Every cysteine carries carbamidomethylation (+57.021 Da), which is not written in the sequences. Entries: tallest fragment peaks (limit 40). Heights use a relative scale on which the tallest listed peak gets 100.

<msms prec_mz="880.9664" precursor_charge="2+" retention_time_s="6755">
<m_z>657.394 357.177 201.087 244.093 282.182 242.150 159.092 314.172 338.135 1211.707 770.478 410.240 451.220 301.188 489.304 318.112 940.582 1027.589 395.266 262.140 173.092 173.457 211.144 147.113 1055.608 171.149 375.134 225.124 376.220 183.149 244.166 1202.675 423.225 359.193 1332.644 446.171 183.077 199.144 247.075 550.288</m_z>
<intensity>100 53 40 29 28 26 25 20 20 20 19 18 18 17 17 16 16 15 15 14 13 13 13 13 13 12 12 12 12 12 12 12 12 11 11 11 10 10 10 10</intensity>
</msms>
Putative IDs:
1. IQDMAFDGLLPALQTK (very high, 99%)
PTMs: none; Mass error: +0.2 ppm; Share of listed intensity explained: 53%; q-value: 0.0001; From protein: ABC transporter, substrate-binding protein, family 3 (cjaC, D5RDT5); Position in protein: 68-83; Species: Fusobacterium nucleatum; Observed mass: 1759.918 Da
Peak labels:
- 657.394: y6
- 357.177: b3
- 282.182: int LPA
- 242.150: b2
- 770.478: y7
- 410.240: int PALQ
- 489.304: y4
- 318.112: int DMA
- 940.582: y9
- 395.266: int LLPA
- 147.113: y1
- 1055.608: y10
- 375.134: int QDM
- 225.124: b2-NH3
- 376.220: y3
- 1202.675: y11
- 359.193: y3-NH3
- 446.171: int QDMA

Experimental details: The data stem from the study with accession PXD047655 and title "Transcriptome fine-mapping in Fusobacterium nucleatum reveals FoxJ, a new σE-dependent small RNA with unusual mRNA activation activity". Origin (species): Fusobacterium nucleatum subsp. nucleatum ATCC 23726. Sample details: strain: ATCC 23726; material: cells; genome: NZ_CP028109.1. Proteolytic enzyme: trypsin. Spectra were recorded on Orbitrap Fusion using HCD fragmentation.